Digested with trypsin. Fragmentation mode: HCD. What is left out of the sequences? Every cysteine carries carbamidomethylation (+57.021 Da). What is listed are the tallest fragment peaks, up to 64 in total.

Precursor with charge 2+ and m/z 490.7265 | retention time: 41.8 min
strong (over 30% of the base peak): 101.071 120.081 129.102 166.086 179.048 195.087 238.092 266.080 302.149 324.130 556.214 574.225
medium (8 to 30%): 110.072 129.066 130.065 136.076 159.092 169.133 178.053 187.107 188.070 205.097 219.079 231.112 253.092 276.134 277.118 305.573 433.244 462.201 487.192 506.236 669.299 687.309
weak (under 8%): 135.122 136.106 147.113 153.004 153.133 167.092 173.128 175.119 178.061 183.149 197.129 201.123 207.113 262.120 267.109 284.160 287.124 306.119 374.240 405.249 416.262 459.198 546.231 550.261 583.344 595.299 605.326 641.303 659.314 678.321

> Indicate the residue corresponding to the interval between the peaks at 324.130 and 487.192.
The interval measures 163.062 and matches tyrosine (Y), residue mass 163.063.

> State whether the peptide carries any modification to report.
No modification to report.

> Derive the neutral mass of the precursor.
(m/z − 1.00728) × 2 = 979.438 Da.

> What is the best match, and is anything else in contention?
1. GHEYSIQF, 0.99

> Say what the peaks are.
imm. Q = 101.071, imm. H = 110.072, imm. F = 120.081, imm. Y = 136.076, y1 = 166.086, a2 = 167.092, int(SI-28) = 173.128, b2 = 195.087, int(SI) = 201.123, int(HE) = 267.109, y2-18 = 276.134, y2-17 = 277.118, b3-18 = 306.119, b3 = 324.130, a4 = 459.198, b4 = 487.192, a5 = 546.231, b5-18 = 556.214, b5 = 574.225, a6 = 659.314, b6-18 = 669.299, b6 = 687.309

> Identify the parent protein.
Tenascin (Tnc, Q80YX1), residues 2083 to 2090.

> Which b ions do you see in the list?
b2, b3, b4, b5 and b6.

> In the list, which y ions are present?
y1.

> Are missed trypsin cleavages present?
No, none.